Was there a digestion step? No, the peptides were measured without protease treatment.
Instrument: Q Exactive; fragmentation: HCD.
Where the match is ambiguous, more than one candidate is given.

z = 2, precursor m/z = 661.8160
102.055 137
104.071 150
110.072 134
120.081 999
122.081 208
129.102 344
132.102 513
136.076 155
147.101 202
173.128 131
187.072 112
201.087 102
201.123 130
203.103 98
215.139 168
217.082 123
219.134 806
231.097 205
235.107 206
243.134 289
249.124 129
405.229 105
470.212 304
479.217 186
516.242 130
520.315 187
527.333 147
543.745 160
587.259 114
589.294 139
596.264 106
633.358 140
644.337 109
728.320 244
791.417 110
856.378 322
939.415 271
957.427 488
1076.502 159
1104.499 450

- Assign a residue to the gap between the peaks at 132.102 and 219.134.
  The two peaks differ by 87.032; this matches serine (S), residue mass 87.032.

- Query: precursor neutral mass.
  With 1.00728 as the proton mass, (m/z − 1.00728) × 2 = 1321.617 Da.

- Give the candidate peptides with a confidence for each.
    TEREPDQTFSL - 99%

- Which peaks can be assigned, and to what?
  y1 at 132.102; y2 at 219.134; b2 at 231.097; b4 at 516.242; b6 at 728.320; b7 at 856.378; b8 at 957.427; b8++ at 479.217; b9 at 1104.499; b10++ at 596.264; y2-H2O at 201.123; b8-H2O at 939.415; b8-H2O++ at 470.212; b9-H2O++ at 543.745; b10-H2O++ at 587.259; a2 at 203.103; a9 at 1076.502; int FS at 235.107; int TF at 249.124; E immonium at 102.055; F immonium at 120.081